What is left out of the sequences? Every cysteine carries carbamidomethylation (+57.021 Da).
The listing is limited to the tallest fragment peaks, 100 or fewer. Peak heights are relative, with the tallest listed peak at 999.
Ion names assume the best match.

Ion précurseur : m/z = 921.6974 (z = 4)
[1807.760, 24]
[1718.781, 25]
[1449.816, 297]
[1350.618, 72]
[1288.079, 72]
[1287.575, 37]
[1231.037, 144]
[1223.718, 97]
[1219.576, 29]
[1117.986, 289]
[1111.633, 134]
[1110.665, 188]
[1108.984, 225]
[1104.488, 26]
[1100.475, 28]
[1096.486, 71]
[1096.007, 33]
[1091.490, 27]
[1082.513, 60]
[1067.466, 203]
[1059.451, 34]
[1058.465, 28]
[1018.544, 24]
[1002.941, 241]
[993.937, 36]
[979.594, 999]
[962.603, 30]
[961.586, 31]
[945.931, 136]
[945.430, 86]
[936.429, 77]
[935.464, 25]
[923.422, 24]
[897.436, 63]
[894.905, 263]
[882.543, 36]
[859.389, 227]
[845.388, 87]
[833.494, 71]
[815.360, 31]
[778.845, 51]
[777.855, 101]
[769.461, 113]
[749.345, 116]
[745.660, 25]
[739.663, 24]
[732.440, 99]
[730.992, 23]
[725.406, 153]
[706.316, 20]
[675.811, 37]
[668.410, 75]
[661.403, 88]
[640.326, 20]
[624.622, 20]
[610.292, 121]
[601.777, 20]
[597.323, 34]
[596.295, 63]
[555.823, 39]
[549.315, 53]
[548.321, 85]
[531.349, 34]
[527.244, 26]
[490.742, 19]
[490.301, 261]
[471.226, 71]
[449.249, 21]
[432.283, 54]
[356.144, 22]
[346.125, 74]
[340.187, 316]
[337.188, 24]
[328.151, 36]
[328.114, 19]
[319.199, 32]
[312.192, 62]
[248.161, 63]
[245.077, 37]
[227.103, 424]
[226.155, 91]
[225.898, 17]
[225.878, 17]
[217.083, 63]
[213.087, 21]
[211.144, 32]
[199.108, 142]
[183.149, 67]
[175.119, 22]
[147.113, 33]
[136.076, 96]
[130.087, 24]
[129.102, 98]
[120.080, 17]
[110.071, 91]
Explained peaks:
  110.07 H immonium
  120.08 F immonium
  129.10 y1-H2O+
  130.09 y1-NH3+
  136.08 Y immonium
  147.11 y1+
  183.15 internal PL-CO
  199.11 internal TP
  211.14 internal PL
  217.08 internal TD
  226.16 b2+
  227.10 internal PE
  245.08 internal DE
  248.16 y2+
  312.19 internal PLT
  319.20 y3+
  328.11 internal TDE-H2O
  328.15 internal ETP
  337.19 b3-H2O+
  340.19 internal PEL
  346.13 internal TDE
  356.14 internal PEE
  432.28 y4+
  449.25 internal PLTH
  471.23 internal PELM
  490.30 y9++
  531.35 y5+
  548.32 internal PLTHV
  555.82 y10++
  597.32 b5+
  601.78 b12-NH3++
  610.29 b12++
  661.40 internal PLTHVL
  668.41 y6+
  675.81 b13++
  725.41 y13++
  745.66 b21+++
  749.35 b14++
  769.46 y7+
  777.86 b15++
  859.39 b16++
  882.54 y8+
  894.91 b17++
  897.44 b9+
  936.43 b18-H2O++
  945.43 b18++
  945.93 b18++ 13C
  961.59 y9-H2O+
  979.59 y9+
  993.94 b19-H2O++
  1002.94 b19++
  1058.47 b20-H2O++
  1067.47 b20++
  1082.51 b11+
  1108.98 b21-H2O++
  1117.99 b21++
  1219.58 b12+
  1223.72 y11+
  1231.04 b23++
  1287.58 b24++
  1288.08 b24++ 13C
  1350.62 b13+
  1449.82 y13+
Best match: KPEEIGAGDQGHMFGYATDETPELMPLTHVLATK
Estimated confidence: near certain
Bonds covered: 25 of 33
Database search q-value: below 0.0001
Organism: Solanum lycopersicum
Neutral mass: 3682.760 Da
Order not fixed by the main ion series: K1-P2, E3-I5, G6-D9, Q10-G11, P22-E23

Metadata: Source species: Solanum lycopersicum. Experimental condition: strain: Micro-Tom; material: stamens from 10 mm floral buds. Proteolysis was carried out with trypsin. Acquisition instrument: Q Exactive.